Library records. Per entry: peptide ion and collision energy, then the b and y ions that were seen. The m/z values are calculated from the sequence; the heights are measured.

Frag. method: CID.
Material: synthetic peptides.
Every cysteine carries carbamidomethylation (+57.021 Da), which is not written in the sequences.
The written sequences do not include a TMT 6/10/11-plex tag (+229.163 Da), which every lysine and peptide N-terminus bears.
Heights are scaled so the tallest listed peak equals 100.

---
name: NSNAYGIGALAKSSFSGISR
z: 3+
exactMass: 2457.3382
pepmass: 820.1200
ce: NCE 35
ms2:
- {mz: 344.213, intensity: 16, ann: "b(1)"}
- {mz: 375.235, intensity: 3, ann: "y(3)"}
- {mz: 377.198, intensity: 5, ann: "y(7) 2+"}
- {mz: 431.245, intensity: 11, ann: "b(2)"}
- {mz: 432.257, intensity: 8, ann: "y(4)"}
- {mz: 519.289, intensity: 11, ann: "y(5)"}
- {mz: 545.288, intensity: 21, ann: "b(3)"}
- {mz: 599.343, intensity: 21, ann: "y(9) 2+"}
- {mz: 616.325, intensity: 37, ann: "b(4)"}
- {mz: 634.862, intensity: 34, ann: "y(10) 2+"}
- {mz: 666.357, intensity: 11, ann: "y(6)"}
- {mz: 691.404, intensity: 29, ann: "y(11) 2+"}
- {mz: 726.922, intensity: 13, ann: "y(12) 2+"}
- {mz: 753.389, intensity: 21, ann: "y(7)"}
- {mz: 755.433, intensity: 55, ann: "y(13) 2+"}
- {mz: 779.389, intensity: 34, ann: "b(5)"}
- {mz: 809.969, intensity: 18, ann: "b(12) 2+"}
- {mz: 811.975, intensity: 18, ann: "y(14) 2+"}
- {mz: 836.410, intensity: 55, ann: "b(6)"}
- {mz: 840.421, intensity: 100, ann: "y(8)"}
- {mz: 853.486, intensity: 26, ann: "b(13) 2+"}
- {mz: 897.002, intensity: 26, ann: "b(14) 2+"}
- {mz: 922.017, intensity: 34, ann: "y(16) 2+"}
- {mz: 949.494, intensity: 29, ann: "b(7)"}
- {mz: 957.536, intensity: 37, ann: "y(17) 2+"}
- {mz: 970.536, intensity: 24, ann: "b(15) 2+"}
- {mz: 1006.516, intensity: 34, ann: "b(8)"}
- {mz: 1014.557, intensity: 50, ann: "y(18) 2+"}
- {mz: 1042.562, intensity: 71, ann: "b(17) 2+"}
- {mz: 1058.073, intensity: 11, ann: "y(19) 2+"}
- {mz: 1077.553, intensity: 26, ann: "b(9)"}
- {mz: 1099.104, intensity: 13, ann: "b(18) 2+"}
- {mz: 1142.620, intensity: 39, ann: "b(19) 2+"}
- {mz: 1190.637, intensity: 8, ann: "b(10)"}
- {mz: 1197.679, intensity: 16, ann: "y(9)"}
- {mz: 1261.674, intensity: 8, ann: "b(11)"}
- {mz: 1268.716, intensity: 18, ann: "y(10)"}
- {mz: 1381.800, intensity: 5, ann: "y(11)"}
- {mz: 1452.837, intensity: 3, ann: "y(12)"}
- {mz: 1509.859, intensity: 11, ann: "y(13)"}
- {mz: 1679.964, intensity: 3, ann: "y(15)"}

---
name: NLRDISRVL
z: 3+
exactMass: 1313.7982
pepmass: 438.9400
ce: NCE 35
ms2:
- {mz: 307.203, intensity: 27, ann: "b(3) 2+"}
- {mz: 344.213, intensity: 18, ann: "b(1)"}
- {mz: 364.716, intensity: 100, ann: "b(4) 2+"}
- {mz: 387.271, intensity: 9, ann: "y(3)"}
- {mz: 421.258, intensity: 27, ann: "b(5) 2+"}
- {mz: 457.297, intensity: 27, ann: "b(2)"}
- {mz: 464.774, intensity: 18, ann: "b(6) 2+"}
- {mz: 474.303, intensity: 64, ann: "y(4)"}
- {mz: 486.303, intensity: 9, ann: "y(8) 2+"}
- {mz: 542.825, intensity: 9, ann: "b(7) 2+"}
- {mz: 587.388, intensity: 36, ann: "y(5)"}
- {mz: 702.414, intensity: 27, ann: "y(6)"}

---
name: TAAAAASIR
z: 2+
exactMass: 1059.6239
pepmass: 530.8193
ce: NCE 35
ms2:
- {mz: 175.119, intensity: 54, ann: "y(1)"}
- {mz: 259.158, intensity: 4, ann: "y(5) 2+"}
- {mz: 288.203, intensity: 11, ann: "y(2)"}
- {mz: 294.677, intensity: 1, ann: "y(6) 2+"}
- {mz: 330.195, intensity: 5, ann: "y(7) 2+"}
- {mz: 331.218, intensity: 43, ann: "b(1)"}
- {mz: 375.235, intensity: 9, ann: "y(3)"}
- {mz: 402.255, intensity: 37, ann: "b(2)"}
- {mz: 446.272, intensity: 14, ann: "y(4)"}
- {mz: 473.292, intensity: 50, ann: "b(3)"}
- {mz: 517.309, intensity: 24, ann: "y(5)"}
- {mz: 544.329, intensity: 60, ann: "b(4)"}
- {mz: 588.346, intensity: 35, ann: "y(6)"}
- {mz: 615.366, intensity: 88, ann: "b(5)"}
- {mz: 659.383, intensity: 56, ann: "y(7)"}
- {mz: 686.403, intensity: 90, ann: "b(6)"}
- {mz: 730.421, intensity: 100, ann: "y(8)"}
- {mz: 773.435, intensity: 99, ann: "b(7)"}
- {mz: 886.520, intensity: 18, ann: "b(8)"}